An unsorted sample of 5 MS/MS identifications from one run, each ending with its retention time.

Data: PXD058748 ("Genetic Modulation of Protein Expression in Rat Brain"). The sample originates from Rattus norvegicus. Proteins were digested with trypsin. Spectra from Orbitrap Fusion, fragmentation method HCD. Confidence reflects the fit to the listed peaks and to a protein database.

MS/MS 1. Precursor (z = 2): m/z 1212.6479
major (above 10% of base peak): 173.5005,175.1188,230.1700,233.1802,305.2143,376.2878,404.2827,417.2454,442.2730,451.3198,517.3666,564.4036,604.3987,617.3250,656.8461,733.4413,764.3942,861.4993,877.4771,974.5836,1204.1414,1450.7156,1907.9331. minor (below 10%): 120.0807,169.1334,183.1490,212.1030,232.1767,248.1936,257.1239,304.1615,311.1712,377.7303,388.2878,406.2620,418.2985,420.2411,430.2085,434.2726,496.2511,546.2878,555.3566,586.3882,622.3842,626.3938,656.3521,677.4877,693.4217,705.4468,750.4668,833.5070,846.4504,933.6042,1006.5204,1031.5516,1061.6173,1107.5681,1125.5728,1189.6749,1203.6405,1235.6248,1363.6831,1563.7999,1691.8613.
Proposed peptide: [+304.2071]-VLSEQLSQQTELFAEIER
Probability correct: 99%
Could also be: none
Ion assignments: 120.0807: imm F; 175.1188: y1; 257.1239: internal QQ; 304.1615: y2; 305.2143: tag ion; 376.2878: a1; 404.2827: b1; 417.2454: y3; 517.3666: b2; 546.2878: y4; 586.3882: b3-H2O; 604.3987: b3; 617.3250: y5; 705.4468: a4; 733.4413: b4; 764.3942: y6; 833.5070: a5; 861.4993: b5; 877.4771: y7; 974.5836: b6; 1006.5204: y8; 1061.6173: b7; 1107.5681: y9; 1189.6749: b8; 1203.6405: p-H2O++; 1204.1414: p-NH3++; 1235.6248: y10; 1363.6831: y11; 1450.7156: y12; 1563.7999: y13; 1691.8613: y14; 1907.9331: y16
Eluted at 94.4 min

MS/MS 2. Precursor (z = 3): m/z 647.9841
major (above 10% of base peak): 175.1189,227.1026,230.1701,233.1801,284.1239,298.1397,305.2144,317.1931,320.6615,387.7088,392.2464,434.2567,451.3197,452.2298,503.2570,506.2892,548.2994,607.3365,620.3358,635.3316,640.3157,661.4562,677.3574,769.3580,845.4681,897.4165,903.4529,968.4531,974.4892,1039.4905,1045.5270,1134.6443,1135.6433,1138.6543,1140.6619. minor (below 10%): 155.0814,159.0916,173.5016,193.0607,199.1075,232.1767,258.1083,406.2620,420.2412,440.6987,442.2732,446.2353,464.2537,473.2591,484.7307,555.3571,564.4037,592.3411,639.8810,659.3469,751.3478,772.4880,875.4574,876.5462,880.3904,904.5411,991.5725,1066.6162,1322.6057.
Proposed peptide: [+304.2071]-EWGPEAAQEHGEAAR
Probability correct: 99%
Could also be: none
Ion assignments: 155.0814: internal GP; 159.0916: imm W; 175.1189: y1; 199.1075: internal PE-CO; 227.1026: internal PE; 258.1083: internal QE; 284.1239: internal GPE; 298.1397: internal PEA; 305.2144: tag ion; 317.1931: y3; 320.6615: y6++; 406.2620: a1; 434.2567: b1; 440.6987: y8-NH3++; 446.2353: y4; 484.7307: y9++; 503.2570: y5; 592.3411: a2; 620.3358: b2; 640.3157: y6; 659.3469: b3-H2O; 677.3574: b3; 751.3478: y7-H2O; 769.3580: y7; 875.4574: a5; 880.3904: y8-NH3; 897.4165: y8; 903.4529: b5; 968.4531: y9; 974.4892: b6; 1039.4905: y10; 1045.5270: b7; 1322.6057: y13
Eluted at 24.9 min

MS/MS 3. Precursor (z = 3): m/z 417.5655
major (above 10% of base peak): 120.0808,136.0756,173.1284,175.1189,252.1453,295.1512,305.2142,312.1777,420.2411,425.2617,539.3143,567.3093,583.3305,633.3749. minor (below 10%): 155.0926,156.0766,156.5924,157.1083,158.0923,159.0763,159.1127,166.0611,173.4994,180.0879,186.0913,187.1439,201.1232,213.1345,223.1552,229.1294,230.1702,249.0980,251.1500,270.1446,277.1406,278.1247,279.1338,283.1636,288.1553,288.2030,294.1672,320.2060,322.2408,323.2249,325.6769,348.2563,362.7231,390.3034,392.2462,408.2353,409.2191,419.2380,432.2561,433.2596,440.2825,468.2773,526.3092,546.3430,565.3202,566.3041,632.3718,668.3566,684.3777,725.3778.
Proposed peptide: [+304.2071]-DFTGTIHR
Probability correct: 99%
Could also be: none
Ion assignments: 120.0808: imm F; 156.5924: y2++; 157.1083: y1-H2O; 158.0923: y1-NH3; 159.0763: internal TG; 175.1189: y1; 213.1345: y3++; 223.1552: internal IH-CO; 251.1500: internal IH; 283.1636: y5-H2O++; 294.1672: y2-H2O; 295.1512: y2-NH3; 305.2142: tag ion; 312.1777: y2; 392.2462: a1; 408.2353: y3-NH3; 409.2191: internal GTIH; 420.2411: b1; 425.2617: y3; 526.3092: y4; 539.3143: a2; 565.3202: y5-H2O; 566.3041: y5-NH3; 567.3093: b2; 583.3305: y5; 668.3566: b3; 684.3777: y6; 725.3778: b4
Eluted at 24.8 min

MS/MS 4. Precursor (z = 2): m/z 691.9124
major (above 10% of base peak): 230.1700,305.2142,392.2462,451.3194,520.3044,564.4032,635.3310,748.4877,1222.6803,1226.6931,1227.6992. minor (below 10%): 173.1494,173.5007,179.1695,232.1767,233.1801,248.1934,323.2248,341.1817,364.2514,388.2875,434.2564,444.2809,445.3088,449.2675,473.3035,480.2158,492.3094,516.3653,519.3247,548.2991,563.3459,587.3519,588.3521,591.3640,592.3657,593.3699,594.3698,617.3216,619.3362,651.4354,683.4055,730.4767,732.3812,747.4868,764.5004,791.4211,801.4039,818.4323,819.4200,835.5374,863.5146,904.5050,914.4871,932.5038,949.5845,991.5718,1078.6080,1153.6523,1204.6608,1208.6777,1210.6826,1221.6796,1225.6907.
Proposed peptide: [+304.2071]-SGADPSLK[+304.2071]
Probability correct: 99%
Could also be: none
Ion assignments: 305.2142: tag ion; 364.2514: a1; 392.2462: b1; 449.2675: b2; 451.3194: y1; 492.3094: a3; 520.3044: b3; 564.4032: y2; 617.3216: b4-H2O; 635.3310: b4; 651.4354: y3; 730.4767: y4-H2O; 732.3812: b5; 748.4877: y4; 791.4211: a6; 801.4039: b6-H2O; 819.4200: b6; 863.5146: y5; 904.5050: a7; 914.4871: b7-H2O; 932.5038: b7; 991.5718: y7
Eluted at 27.7 min

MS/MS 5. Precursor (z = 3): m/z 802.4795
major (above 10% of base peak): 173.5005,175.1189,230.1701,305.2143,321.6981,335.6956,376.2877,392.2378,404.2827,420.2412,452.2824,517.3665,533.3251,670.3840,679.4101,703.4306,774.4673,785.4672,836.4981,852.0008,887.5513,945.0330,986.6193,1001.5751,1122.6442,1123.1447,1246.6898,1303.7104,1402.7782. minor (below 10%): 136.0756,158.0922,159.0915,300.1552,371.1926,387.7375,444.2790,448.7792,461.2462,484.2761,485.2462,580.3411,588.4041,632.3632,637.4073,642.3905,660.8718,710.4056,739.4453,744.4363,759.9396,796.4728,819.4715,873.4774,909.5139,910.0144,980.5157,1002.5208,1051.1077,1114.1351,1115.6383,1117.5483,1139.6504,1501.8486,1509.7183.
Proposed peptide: [+304.2071]-VLADALVVGPSSRPPPGLSLR
Probability correct: 99%
Could also be: none
Ion assignments: 158.0922: y1-NH3; 175.1189: y1; 300.1552: internal LAD; 305.2143: tag ion; 321.6981: y6++; 371.1926: internal LADA; 376.2877: a1; 404.2827: b1; 517.3665: b2; 588.4041: b3; 632.3632: y12++; 642.3905: y6; 660.8718: y13++; 703.4306: b4; 710.4056: y14++; 739.4453: y7; 759.9396: y15++; 774.4673: b5; 785.4672: b13++; 796.4728: p-H2O+++; 819.4715: y8-NH3; 836.4981: y8; 852.0008: y17++; 887.5513: b6; 909.5139: y18++; 910.0144: y18++ M+1; 945.0330: y19++; 986.6193: b7; 1001.5751: y20++; 1051.1077: b19-NH3++; 1246.6898: y12-NH3; 1303.7104: y13-NH3; 1402.7782: y14-NH3; 1501.8486: y15-NH3
Eluted at 91.4 min